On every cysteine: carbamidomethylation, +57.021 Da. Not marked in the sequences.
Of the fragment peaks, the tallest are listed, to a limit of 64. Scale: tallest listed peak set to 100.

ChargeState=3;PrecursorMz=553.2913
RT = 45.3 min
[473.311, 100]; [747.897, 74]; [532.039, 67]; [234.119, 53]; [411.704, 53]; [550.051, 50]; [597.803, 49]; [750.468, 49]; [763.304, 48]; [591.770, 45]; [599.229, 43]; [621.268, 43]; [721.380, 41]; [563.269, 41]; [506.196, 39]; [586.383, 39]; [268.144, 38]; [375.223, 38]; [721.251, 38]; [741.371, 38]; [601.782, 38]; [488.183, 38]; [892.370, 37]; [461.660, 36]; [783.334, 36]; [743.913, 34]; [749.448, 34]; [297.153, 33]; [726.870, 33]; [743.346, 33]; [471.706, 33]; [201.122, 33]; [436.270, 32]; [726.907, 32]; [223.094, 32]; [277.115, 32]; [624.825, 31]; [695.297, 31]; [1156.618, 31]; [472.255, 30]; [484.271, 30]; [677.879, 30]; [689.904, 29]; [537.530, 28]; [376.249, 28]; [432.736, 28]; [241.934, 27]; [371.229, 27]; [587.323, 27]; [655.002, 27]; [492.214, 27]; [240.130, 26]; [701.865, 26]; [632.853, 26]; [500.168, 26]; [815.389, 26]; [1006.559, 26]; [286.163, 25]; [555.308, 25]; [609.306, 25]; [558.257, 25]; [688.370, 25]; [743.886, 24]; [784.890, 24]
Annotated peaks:
375.223: y6^2+
376.249: y3
473.311: y4
586.383: y5
677.879: y11-H2O^2+
743.913: y12^2+
749.448: y6
892.370: b8-NH3
Best candidate: GNNFEAYIYIPTKK
Estimated confidence: 0.90
Calculated monoisotopic mass: 1656.8512 Da
Share of listed intensity explained: 15%
Cleavages seen: 5 of 13
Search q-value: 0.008
Protein: Gamma-glutamylcyclotransferase AIG2-like domain-containing protein (NEF87_001108, A0ABY6HNE1)
Protein positions: 94-107
Observed mass: 1656.852 Da

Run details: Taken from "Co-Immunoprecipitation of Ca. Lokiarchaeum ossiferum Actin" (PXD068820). The origin of the sample is Candidatus Lokiarchaeum ossiferum. The sample: material: formaldehyde-crosslinked cell lysate; treatment: anti-Lokiactin antibody pull-down; extract: immunoprecipitation, on-bead digest. Digestion protease: trypsin. The peptides were measured on timsTOF HT.